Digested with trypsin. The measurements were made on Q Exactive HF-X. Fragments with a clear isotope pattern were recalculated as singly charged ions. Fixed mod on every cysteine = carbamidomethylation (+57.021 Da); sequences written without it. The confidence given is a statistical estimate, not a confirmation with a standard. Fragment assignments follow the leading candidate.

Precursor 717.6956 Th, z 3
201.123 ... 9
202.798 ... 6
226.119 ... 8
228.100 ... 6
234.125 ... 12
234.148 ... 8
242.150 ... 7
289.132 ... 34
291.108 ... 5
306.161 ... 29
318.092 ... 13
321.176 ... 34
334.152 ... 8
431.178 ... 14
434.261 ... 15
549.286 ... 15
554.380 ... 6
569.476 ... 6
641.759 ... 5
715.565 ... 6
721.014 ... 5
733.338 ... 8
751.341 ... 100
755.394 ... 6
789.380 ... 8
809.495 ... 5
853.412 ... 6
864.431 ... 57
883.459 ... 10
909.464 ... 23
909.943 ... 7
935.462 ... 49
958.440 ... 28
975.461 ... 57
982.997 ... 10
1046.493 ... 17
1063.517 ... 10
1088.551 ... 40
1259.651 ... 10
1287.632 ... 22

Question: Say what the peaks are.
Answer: 234.148 is y2, 321.176 is y3, 434.261 is y4, 549.286 is y5, 751.341 is y7, 864.431 is y8, 935.462 is y9, 1063.517 is y10, 909.464 is y16++, 982.997 is y17++, 334.152 is b2, 733.338 is b5, 975.461 is b7, 1088.551 is b8, 1287.632 is b10, 1046.493 is y10-NH3, 431.178 is b3-NH3, 958.440 is b7-NH3, 306.161 is a2, 1259.651 is a10, 201.123 is int(IS), 242.150 is int(IQ), 318.092 is int(SDD)

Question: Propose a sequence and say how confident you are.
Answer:
#1 WFNERLEIQAISDDISSK - 99%

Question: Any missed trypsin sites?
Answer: Number missed: 1, directly after R5.

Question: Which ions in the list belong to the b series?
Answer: b2, b5, b7, b8 and b10.

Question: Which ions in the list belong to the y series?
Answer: y2, y3, y4, y5, y7, y8, y9, y10, y16 and y17.

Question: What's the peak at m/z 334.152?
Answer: The ion b2 gives the peak at m/z 334.152; it corresponds to the first 2 residues (WF), charge 1+.